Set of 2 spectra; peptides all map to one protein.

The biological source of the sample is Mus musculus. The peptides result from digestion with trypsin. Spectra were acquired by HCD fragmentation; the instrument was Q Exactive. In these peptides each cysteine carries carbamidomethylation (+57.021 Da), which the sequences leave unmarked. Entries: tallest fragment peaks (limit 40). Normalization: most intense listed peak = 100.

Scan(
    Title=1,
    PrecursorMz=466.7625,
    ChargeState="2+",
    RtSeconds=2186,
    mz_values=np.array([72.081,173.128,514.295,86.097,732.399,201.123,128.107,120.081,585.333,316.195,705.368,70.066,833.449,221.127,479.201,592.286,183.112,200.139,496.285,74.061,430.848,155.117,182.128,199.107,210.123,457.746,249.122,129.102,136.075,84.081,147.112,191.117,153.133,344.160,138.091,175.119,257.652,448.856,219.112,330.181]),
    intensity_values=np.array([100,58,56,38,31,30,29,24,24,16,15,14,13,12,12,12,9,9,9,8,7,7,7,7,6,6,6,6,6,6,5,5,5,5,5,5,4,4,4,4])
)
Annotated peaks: 153.133 y1 +K(+6.02), 316.195 y2 +Y, 514.295 y4 +PT, 257.652 y4(2+), 585.333 y5 +A, 732.399 y6 +F, 833.449 y7 +T, 201.123 b2 +VT, 496.285 y4-18, 183.112 b2-18, 330.181 b3-18, 173.128 a2, 191.117 internal FA-28, 199.107 internal PT, 219.112 internal FA, 221.127 internal TF-28, 249.122 internal TF, 70.066 immonium P, 72.081 immonium V, 74.061 immonium T, 120.081 immonium F, 136.075 immonium Y
Best candidate: VTFAPTYK(+6.02)
Confidence: confident, 99%

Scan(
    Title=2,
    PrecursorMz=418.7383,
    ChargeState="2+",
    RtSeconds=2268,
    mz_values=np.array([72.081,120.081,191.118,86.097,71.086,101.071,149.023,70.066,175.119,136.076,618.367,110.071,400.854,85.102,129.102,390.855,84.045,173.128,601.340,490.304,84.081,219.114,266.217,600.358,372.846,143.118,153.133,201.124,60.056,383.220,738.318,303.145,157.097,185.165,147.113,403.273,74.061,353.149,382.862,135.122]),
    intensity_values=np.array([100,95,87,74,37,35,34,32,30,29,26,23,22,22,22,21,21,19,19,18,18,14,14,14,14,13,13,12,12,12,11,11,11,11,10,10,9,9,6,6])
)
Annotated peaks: 153.133 y1 +K(+6.02), 266.217 y2 +L, 403.273 y3 +H, 490.304 y4 +S, 618.367 y5 +Q, 383.220 y6(2+) +F, 219.114 b2 +AF, 135.122 y1-18, 600.358 y5-18, 601.340 y5-17, 191.118 a2, 84.045 immonium Q-17, 86.097 immonium L/I, 101.071 immonium Q, 110.071 immonium H, 120.081 immonium F
Best candidate: AFQSHLK(+6.02)
Confidence: confident, 99%

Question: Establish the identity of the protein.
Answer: Synaptojanin-1 (Synj1, Q8CHC4).